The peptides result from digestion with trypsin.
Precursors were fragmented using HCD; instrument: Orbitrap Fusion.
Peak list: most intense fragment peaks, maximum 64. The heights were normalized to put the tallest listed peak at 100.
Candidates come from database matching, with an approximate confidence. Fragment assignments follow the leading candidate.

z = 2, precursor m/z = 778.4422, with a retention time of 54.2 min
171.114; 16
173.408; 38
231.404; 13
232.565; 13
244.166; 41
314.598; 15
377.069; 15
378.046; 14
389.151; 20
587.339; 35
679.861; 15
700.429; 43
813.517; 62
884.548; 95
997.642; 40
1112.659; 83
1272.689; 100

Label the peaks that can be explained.
- 244.166: y2 +PK
- 587.339: y5 +ETL
- 700.429: y6 +L
- 813.517: y7 +L
- 884.548: y8 +A
- 997.642: y9 +L
- 1112.659: y10 +D
- 1272.689: y11 +C[+57.0215]
- 171.114: b2 +GL
- 389.151: internal-LC[+57.0215]D

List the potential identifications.
GLLC[+57.0215]DLALLETLPK
Probability correct: 99%